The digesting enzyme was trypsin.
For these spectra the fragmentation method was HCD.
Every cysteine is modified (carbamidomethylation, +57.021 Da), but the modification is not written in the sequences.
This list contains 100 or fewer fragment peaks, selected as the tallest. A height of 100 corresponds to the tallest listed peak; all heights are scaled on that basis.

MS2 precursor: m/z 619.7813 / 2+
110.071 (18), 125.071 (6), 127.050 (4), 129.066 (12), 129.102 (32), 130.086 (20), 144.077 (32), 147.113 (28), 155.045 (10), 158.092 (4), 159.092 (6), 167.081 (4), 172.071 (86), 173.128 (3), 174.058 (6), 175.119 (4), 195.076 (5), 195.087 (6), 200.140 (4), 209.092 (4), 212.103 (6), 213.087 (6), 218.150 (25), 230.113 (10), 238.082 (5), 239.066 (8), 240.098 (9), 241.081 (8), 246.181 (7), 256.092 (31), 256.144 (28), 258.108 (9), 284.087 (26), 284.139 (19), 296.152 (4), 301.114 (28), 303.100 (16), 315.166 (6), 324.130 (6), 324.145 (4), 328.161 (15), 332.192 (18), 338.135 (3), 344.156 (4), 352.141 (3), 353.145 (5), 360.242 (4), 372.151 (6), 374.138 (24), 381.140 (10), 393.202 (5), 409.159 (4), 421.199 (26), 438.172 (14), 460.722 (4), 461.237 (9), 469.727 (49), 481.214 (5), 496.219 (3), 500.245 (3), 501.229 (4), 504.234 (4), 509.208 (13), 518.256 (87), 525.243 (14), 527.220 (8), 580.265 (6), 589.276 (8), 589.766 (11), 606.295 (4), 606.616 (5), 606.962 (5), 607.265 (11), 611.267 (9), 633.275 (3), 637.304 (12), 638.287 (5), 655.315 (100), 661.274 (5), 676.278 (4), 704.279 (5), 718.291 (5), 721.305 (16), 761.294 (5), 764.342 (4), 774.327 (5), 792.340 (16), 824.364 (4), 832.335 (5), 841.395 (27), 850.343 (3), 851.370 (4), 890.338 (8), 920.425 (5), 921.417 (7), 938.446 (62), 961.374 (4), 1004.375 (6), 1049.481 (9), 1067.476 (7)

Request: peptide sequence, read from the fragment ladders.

At charge 2+, a precursor m/z of 619.7813 gives a neutral mass of 1237.548 Da.

Reading from the C-terminal end, the y series starts at water plus a proton (19.018):
y1 147.113: +128.095 = K
y2 218.150: +71.037 = A
y3 332.192: +114.042 = N
y4 461.237: +129.045 = E
y5 518.256: +57.019 = G
y6 655.315: +137.059 = H
y7 841.395: +186.080 = W
y8 938.446: +97.051 = P
Gap from the last y ion to MH+: 300.11 = perhaps H + Y, or N + W (order unknown)

The b series goes from the N-terminus, and its starting value is a proton (1.007):
b(n) 172.071: +171.064 = perhaps G + N (order unknown)
b(n) 301.114: +129.043 = E
b(n) 721.305: +420.191 = an open gap

Result: [171.064]EPWHGENAK, incomplete where a mass is shown.

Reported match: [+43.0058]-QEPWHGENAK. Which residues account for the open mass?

171.064: [+43.0058]-Q, 171.064 by calculation
Its calculated mass is 1237.548 Da, and the precursor gives 1237.548.

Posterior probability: 0.99
Identified fragments: 147.113 = y1; 218.150 = y2; 332.192 = y3; 461.237 = y4; 518.256 = y5; 655.315 = y6; 328.161 = y6^2+; 841.395 = y7; 421.199 = y7^2+; 938.446 = y8; 469.727 = y8^2+; 172.071 = b1; 301.114 = b2; 721.305 = b5; 129.102 = y1-H2O; 130.086 = y1-NH3; 200.140 = y2-H2O; 315.166 = y3-NH3; 500.245 = y5-H2O; 501.229 = y5-NH3; 637.304 = y6-H2O; 638.287 = y6-NH3; 824.364 = y7-NH3; 921.417 = y8-NH3; 460.722 = y8-H2O^2+; 1049.481 = y9-H2O; 525.243 = y9-H2O^2+; 284.087 = b2-NH3; 381.140 = b3-NH3; 704.279 = b5-NH3; 761.294 = b6-NH3; 890.338 = b7-NH3; 1004.375 = b8-NH3; 144.077 = a1; 611.267 = prec-NH3^2+; 195.087 = internal-HG; 256.144 = internal-PW-CO; 284.139 = internal-PW; 296.152 = internal-WH-CO; 324.130 = internal-HGE; 324.145 = internal-WH; 372.151 = internal-GENA; 438.172 = internal-HGEN; 607.265 = internal-PWHGE; 110.071 = immonium H; 159.092 = immonium W